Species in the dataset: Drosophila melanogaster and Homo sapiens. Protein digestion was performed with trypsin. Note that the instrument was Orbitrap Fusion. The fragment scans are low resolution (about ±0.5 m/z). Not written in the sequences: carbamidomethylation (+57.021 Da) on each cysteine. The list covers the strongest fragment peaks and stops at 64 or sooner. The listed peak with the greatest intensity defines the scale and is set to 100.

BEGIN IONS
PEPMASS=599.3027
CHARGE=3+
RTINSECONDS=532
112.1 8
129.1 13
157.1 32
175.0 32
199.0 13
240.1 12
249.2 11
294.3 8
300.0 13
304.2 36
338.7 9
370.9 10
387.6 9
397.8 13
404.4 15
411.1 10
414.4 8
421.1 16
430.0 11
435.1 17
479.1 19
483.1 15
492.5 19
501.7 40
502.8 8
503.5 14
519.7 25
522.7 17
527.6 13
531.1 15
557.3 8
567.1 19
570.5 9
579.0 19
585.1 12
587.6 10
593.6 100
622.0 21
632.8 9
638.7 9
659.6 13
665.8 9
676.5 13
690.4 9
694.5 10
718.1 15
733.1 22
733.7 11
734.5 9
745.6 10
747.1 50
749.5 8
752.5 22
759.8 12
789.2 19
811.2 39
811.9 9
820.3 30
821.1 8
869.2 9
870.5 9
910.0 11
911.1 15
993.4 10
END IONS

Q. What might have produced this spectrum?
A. RHPERPIPEHNEER
ID confidence: very high, 98%

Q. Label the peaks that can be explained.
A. 175.0 -> y1, 304.2 -> y2, 638.7 -> y10++, 501.7 -> y12+++, 820.3 -> y13++, 294.3 -> b2, 676.5 -> b5, 338.7 -> b5++, 492.5 -> b8++, 747.1 -> b12++, 811.2 -> b13++, 157.1 -> y1-H2O, 129.1 -> a1, 593.6 -> parent-H2O+++

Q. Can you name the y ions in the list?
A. y1, y2, y10, y12 and y13.